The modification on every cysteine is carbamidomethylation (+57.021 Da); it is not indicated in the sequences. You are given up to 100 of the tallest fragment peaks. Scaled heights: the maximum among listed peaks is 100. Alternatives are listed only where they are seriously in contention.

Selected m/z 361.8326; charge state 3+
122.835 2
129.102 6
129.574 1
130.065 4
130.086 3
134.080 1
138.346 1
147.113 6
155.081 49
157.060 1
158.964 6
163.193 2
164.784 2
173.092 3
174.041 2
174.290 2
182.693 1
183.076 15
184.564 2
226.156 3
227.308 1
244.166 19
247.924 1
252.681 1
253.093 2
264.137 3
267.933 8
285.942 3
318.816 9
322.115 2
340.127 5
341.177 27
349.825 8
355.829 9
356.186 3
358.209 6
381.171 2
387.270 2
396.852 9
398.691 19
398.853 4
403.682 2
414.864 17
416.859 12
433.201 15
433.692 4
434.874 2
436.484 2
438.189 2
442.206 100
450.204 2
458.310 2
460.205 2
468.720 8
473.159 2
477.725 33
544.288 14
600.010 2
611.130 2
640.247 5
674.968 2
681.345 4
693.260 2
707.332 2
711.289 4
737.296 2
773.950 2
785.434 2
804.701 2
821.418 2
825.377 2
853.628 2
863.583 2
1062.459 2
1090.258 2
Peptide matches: {"EASDHWNPK": "99%"}
Modified residues: none | Molecular formula: C47H66N14O16 | Calculated mass: 1082.4781 Da | Explained intensity: 61% | Cleavages seen: 8 of 8 | Protein match: Pre-mRNA-splicing factor cwf11 (cwf11, O94508) | Protein positions: 1190-1198 | Taxon: Schizosaccharomyces pombe | Residues the ladder does not order: none
What each peak is: 129.102 -> y1-H2O, 130.086 -> y1-NH3, 147.113 -> y1, 173.092 -> a2, 183.076 -> b2-H2O, 226.156 -> y2-H2O, 244.166 -> y2, 253.093 -> internal DH, 264.137 -> y4-NH3²⁺, 318.816 -> y8³⁺, 322.115 -> internal SDH-H2O, 340.127 -> internal SDH, 341.177 -> y5²⁺, 355.829 -> p-H2O³⁺, 358.209 -> y3, 398.691 -> y6²⁺, 433.201 -> y7-H2O²⁺, 433.692 -> y7-NH3²⁺, 438.189 -> internal HWN, 442.206 -> y7²⁺, 468.720 -> y8-H2O²⁺, 477.725 -> y8²⁺, 544.288 -> y4, 681.345 -> y5

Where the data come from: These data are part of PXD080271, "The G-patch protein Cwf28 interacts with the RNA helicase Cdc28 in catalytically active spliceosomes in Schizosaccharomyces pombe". The biological source of the sample is Schizosaccharomyces pombe. Protein digestion was performed with trypsin. Mass spectrometer LTQ Orbitrap Elite, fragmentation HCD.